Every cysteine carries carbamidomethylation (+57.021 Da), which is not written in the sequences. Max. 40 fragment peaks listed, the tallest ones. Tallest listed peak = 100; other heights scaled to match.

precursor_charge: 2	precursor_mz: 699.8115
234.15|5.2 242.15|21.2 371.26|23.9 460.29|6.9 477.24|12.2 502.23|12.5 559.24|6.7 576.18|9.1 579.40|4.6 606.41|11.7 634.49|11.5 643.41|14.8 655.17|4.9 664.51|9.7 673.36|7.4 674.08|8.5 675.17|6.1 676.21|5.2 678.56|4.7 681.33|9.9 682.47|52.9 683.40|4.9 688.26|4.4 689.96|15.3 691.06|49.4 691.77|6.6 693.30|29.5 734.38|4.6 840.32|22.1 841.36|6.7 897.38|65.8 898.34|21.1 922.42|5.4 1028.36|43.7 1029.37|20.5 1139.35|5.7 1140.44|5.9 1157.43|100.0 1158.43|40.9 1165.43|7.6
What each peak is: y2 at 234.15 | b2 at 242.15 | b3 at 371.26 | y4-NH3 at 460.29 | y4 at 477.24 | b4 at 502.23 | b5 at 559.24 | y10++ at 579.40 | y5 at 606.41 | y11-H2O++ at 634.49 | y11++ at 643.41 | b6-H2O at 688.26 | p-H2O++ at 691.06 | y6 at 693.30 | y7 at 840.32 | y7 13C at 841.36 | y8 at 897.38 | y8 13C at 898.34 | b8 at 922.42 | y9 at 1028.36 | y9 13C at 1029.37 | y10-H2O at 1139.35 | y10-NH3 at 1140.44 | y10 at 1157.43 | y10 13C at 1158.43 | b10 at 1165.43
Candidates, best first: {"LQEMGFSENESK": "99%"}
PTMs: none
Chemical formula: C58H91N15O23S
Calculated mass: 1397.6133 Da
Precursor mass error: -3.5 ppm
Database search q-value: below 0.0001
Neutral mass: 1397.608 Da

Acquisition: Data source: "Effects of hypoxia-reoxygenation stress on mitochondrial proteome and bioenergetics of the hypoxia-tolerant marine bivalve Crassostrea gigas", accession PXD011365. The specimen is from Magallana gigas. Experimental condition: material: gill mitochondria; extract: phosphoprotein-enriched mitochondrial proteins. Proteolysis: trypsin. Fragment tolerance: 0.5 m/z.